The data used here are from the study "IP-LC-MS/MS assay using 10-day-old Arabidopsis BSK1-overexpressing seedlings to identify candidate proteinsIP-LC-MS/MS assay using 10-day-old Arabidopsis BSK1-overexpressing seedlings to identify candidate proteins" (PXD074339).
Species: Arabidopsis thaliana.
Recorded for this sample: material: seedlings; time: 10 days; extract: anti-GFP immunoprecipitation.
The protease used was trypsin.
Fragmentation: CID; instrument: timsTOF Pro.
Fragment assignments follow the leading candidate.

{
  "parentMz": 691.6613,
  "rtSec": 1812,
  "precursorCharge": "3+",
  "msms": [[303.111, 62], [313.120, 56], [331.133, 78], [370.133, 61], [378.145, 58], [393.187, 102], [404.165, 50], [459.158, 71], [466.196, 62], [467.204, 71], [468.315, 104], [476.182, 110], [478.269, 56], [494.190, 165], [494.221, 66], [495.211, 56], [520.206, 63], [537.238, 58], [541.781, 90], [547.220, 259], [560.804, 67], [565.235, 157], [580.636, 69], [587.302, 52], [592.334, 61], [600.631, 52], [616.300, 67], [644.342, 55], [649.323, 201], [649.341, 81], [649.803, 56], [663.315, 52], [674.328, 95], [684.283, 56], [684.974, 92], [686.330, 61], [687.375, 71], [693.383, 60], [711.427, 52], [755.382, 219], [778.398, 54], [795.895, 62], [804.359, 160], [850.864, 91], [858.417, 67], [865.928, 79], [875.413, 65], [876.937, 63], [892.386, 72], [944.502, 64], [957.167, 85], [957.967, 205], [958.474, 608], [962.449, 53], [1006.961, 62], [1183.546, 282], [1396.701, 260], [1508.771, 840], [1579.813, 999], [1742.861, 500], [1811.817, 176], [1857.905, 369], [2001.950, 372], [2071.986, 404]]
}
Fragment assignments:
- b4-18, 313.120
- b4, 331.133
- b5-18, 476.182
- b5, 494.190
- a6, 537.238
- b6-18, 547.220
- b6, 565.235
- y7, 804.359
- y17^2+, 957.967
- y10, 1183.546
- y13, 1508.771
- y14, 1579.813
- y15, 1742.861
- b17, 1811.817
- y16, 1857.905
- y18, 2001.950
Assignment: ASGDYAIVIAH[+57.0215]NPDNDTSR (prob. 40%)
Observed mass: 2071.962 Da